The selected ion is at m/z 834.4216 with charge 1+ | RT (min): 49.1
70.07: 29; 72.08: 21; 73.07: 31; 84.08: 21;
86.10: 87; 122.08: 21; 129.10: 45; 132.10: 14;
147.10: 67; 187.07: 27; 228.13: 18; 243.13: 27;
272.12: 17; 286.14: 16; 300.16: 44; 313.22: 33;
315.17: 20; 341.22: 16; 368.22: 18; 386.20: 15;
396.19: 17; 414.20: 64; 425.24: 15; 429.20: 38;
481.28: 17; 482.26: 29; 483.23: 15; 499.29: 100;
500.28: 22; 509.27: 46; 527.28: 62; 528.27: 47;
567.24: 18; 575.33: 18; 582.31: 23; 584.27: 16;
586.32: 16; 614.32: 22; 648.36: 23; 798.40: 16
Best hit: GELGGISTT - 99%
Chemical formula: C34H59N9O15; Mass error: +1.5 ppm; Explained intensity: 48%; Cleavages seen: 5 of 8; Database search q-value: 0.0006; Protein match: A-kinase anchor protein 13 (AKAP13, Q12802); Position in protein: 463-471; Taxon: Homo sapiens; Observed mass: 833.414 Da
Assignments: {"86.10": "immonium L/I", "187.07": "b2", "228.13": "int(LGG)", "300.16": "b3", "315.17": "int(GGIS)", "341.22": "int(LGGI)", "386.20": "a5", "396.19": "b5-H2O", "414.20": "b5", "499.29": "a6", "509.27": "b6-H2O", "527.28": "b6", "586.32": "a7", "614.32": "b7", "648.36": "y7"}

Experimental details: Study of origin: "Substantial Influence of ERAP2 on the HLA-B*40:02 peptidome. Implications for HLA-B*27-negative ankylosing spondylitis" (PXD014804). Taxon: Homo sapiens. The sample: strain: HMy2.C1R transfected with HLA-B*40:02; material: B lymphoblastoid cells; extract: HLA class I-bound peptides (W6/32 immunoaffinity, acid elution). Note that the peptides were measured with no protease digestion. Instrument and fragmentation method: Q Exactive, HCD.